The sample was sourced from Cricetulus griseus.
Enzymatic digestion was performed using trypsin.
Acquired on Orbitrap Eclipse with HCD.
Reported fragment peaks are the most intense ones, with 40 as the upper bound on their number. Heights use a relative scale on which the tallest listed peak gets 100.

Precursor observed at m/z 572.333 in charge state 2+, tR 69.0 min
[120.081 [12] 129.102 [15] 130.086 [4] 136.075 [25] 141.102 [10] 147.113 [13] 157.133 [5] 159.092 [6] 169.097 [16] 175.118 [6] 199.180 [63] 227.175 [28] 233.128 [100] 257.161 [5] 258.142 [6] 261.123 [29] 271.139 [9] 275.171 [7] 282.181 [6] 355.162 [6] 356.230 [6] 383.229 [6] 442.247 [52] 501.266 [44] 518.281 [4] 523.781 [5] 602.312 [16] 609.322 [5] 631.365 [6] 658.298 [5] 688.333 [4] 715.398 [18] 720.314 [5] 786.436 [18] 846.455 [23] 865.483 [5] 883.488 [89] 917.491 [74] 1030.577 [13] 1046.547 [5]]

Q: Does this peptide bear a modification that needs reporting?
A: No, none to report.

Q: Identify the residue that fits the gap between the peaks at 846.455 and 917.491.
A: A difference of 71.036 is observed; it matches alanine (A), residue mass 71.037.

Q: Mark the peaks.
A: 147.113 (y(1) +K) | 518.281 (y(4) +EEI) | 631.365 (y(5) +L) | 846.455 (y(7) +SQ) | 917.491 (y(8) +A) | 1030.577 (y(9) +L) | 227.175 (b(2) +IL) | 129.102 (y(1)-H2O) | 130.086 (y(1)-NH3) | 199.180 (a(2))

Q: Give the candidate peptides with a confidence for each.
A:
1. ILASQLEEIK	very high, 99%

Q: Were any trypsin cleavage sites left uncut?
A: It has none.

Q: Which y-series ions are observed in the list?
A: y1, y4, y5, y7, y8 and y9.

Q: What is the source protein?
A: Leucine zipper protein 1 (Luzp1, A0A3L7I8J7), residues 336 to 345 (not unique: other genes encoding it, 1).

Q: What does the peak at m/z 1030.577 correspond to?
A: m/z 1030.577: y(9), the last 9 residues (LASQLEEIK), charge 1+.